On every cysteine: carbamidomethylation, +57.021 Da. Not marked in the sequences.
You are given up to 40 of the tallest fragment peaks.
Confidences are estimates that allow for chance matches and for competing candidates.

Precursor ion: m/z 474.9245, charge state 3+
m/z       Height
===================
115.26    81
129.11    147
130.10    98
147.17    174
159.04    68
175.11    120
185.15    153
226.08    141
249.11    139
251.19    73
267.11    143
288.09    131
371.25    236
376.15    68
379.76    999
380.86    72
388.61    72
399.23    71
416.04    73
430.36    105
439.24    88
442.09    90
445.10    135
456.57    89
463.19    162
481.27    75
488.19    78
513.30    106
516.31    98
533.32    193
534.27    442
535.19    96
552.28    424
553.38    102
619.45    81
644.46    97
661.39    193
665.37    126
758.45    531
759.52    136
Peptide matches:
1) EHLTAIPQTDAVK (99%)
Molecular formula: C62H103N17O21; Calculated monoisotopic mass: 1421.7514 Da; Matched intensity: 64%; Observed mass: 1421.752 Da
Fragment ions:
- 379.76: y7^2+
- 758.45: y7
- 534.27: b5-18
- 552.28: b5
- 533.32: y5
- 661.39: y6
- 147.17: y1
- 129.11: y1-18
- 267.11: b2
- 249.11: b2-18
- 759.52: y7 M+1
- 665.37: b6
- 513.30: y10-18^2+
- 553.38: b5 M+1
- 516.31: y5-17
- 535.19: b5-18 M+1
- 481.27: b4
- 159.04: y3^2+

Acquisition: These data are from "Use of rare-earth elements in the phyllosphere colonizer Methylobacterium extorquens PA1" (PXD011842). Origin (species): Methylorubrum extorquens PA1. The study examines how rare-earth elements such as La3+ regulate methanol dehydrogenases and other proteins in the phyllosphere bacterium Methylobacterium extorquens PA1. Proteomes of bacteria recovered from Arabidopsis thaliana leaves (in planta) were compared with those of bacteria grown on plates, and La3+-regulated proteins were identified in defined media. Conditions of this sample: strain: PA1; material: bacterial cells; setting: in planta (Arabidopsis thaliana phyllosphere). Protease: trypsin. The peptide ions were fragmented by HCD; the mass spectrometer was Orbitrap Fusion. Fragment tolerance: 0.5 m/z.